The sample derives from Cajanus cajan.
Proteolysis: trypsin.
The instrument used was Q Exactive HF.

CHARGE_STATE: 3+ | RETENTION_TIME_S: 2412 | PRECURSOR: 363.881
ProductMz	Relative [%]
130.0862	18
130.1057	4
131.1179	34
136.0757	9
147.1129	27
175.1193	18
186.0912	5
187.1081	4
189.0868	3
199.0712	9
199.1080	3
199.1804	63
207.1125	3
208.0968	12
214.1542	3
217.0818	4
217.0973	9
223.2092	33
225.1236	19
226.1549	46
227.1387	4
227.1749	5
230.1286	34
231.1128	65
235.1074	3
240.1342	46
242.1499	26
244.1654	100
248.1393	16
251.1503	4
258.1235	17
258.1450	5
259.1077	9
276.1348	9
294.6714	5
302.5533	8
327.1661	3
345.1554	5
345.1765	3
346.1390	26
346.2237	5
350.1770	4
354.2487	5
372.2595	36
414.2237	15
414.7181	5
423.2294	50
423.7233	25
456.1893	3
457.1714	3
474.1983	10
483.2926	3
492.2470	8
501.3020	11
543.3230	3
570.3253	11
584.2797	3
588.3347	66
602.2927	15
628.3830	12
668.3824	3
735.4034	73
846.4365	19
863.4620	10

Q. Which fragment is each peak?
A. {"y1": 147.1129, "y2": 244.1654, "y3": 372.2595, "y4": 501.3020, "y5": 588.3347, "y5++": 294.6714, "y6": 735.4034, "y7": 863.4620, "b2": 227.1749, "y1-NH3": 130.0862, "y2-H2O": 226.1549, "y2-NH3": 227.1387, "y3-H2O": 354.2487, "y4-H2O": 483.2926, "y4-H2O++": 242.1499, "y5-H2O": 570.3253, "y7-NH3": 846.4365, "y7-H2O++": 423.2294, "y7-NH3++": 423.7233, "a2": 199.1804, "internal SE-CO": 189.0868, "internal SE-H2O": 199.0712, "internal FS-CO": 207.1125, "internal SE": 217.0818, "internal FS-H2O": 217.0973, "internal FS": 235.1074, "internal EK-H2O": 240.1342, "internal QF-CO": 248.1393, "internal EK": 258.1450, "internal QF": 276.1348, "internal SEK-H2O": 327.1661, "internal SEK": 345.1765, "internal FSEK": 492.2470}

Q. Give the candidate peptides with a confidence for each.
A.
#1 IIQFSEKPK: very high

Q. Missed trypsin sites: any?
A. No.

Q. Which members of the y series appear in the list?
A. y1, y2, y3, y4, y5, y6 and y7.